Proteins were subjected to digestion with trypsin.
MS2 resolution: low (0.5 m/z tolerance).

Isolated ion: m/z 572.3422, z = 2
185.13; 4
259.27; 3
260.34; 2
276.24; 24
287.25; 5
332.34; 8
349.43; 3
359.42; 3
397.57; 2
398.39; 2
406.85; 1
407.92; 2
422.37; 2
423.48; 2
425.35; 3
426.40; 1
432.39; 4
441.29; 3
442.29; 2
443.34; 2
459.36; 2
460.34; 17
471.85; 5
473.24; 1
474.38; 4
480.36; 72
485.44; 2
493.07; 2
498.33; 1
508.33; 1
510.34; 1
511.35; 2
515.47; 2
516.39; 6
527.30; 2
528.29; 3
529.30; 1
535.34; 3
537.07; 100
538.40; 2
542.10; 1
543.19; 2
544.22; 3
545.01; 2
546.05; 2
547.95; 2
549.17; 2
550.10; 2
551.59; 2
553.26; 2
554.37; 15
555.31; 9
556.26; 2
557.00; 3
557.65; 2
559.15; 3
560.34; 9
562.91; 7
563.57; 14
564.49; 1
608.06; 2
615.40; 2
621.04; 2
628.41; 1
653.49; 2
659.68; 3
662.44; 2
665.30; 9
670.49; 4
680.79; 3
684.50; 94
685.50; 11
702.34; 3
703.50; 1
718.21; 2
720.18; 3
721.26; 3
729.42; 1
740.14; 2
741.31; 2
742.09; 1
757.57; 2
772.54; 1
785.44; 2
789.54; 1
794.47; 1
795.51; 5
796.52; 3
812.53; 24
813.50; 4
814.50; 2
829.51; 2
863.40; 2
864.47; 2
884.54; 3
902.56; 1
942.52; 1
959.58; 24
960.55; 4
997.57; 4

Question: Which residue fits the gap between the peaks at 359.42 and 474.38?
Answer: With a residue mass of 115.03, aspartate (D) matches the gap of 114.96.

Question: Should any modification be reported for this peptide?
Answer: None to report.

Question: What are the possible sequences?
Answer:
1. ALFQPLDVLK | 99%

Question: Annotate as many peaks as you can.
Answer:
m/z 359.42: y3
m/z 474.38: y4
m/z 684.50: y6
m/z 812.53: y7
m/z 959.58: y8
m/z 480.36: y8++
m/z 537.07: y9++
m/z 185.13: b2
m/z 332.34: b3
m/z 460.34: b4
m/z 670.49: b6
m/z 785.44: b7
m/z 884.54: b8
m/z 997.57: b9
m/z 795.51: y7-NH3
m/z 432.39: a4
m/z 563.57: p-H2O++
m/z 685.50: y6 isotope
m/z 796.52: y7-NH3 isotope
m/z 813.50: y7 isotope
m/z 960.55: y8 isotope

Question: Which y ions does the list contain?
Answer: y3, y4, y6, y7, y8 and y9.